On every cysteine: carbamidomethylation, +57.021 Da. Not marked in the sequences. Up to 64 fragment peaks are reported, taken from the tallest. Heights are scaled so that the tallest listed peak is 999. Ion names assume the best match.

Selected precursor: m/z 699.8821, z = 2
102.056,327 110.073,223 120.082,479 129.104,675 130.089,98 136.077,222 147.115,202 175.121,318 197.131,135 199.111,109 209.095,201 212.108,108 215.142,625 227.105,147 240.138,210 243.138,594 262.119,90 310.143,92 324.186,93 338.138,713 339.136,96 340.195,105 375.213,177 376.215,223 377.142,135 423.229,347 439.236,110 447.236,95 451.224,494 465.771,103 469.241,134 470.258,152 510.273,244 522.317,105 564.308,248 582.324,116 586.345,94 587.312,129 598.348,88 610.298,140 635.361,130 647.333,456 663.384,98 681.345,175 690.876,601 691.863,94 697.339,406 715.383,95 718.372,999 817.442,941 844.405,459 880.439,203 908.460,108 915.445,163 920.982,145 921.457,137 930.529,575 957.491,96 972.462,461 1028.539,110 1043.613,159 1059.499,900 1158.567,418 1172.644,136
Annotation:
102.056 → a(1)
110.073 → Imm-H
136.077 → Imm-Y
175.121 → y(1)
199.111 → a(2)
209.095 → b(2)-H2O
215.142 → int. EL-CO
227.105 → b(2)
243.138 → int. EL
338.138 → b(3)-H2O
439.236 → y(3)
451.224 → b(4)-H2O
465.771 → y(8)^2
469.241 → b(4)
510.273 → y(4)
522.317 → y(9)^2
564.308 → b(5)-H2O
582.324 → b(5)
635.361 → y(11)^2
647.333 → y(5)
663.384 → b(6)-H2O
690.876 → prec-H2O^2
718.372 → y(6)
817.442 → y(7)
930.529 → y(8)
1043.613 → y(9)
1172.644 → y(10)
ID: EPELLVAHAYTR (firm)
Formula: C63H99N17O19
Calculated mass: 1397.7303 Da
Error: +13.8 ppm
Bond coverage: 10 of 11
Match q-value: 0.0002
Termini: one end was not made by the enzyme

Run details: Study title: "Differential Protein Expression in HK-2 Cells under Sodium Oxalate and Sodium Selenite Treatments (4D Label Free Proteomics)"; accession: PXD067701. Source organism: Homo sapiens. Sample details: strain: HK-2; material: cells. Digestion was done with trypsin. Mass spectrometer Q Exactive, fragmentation HCD.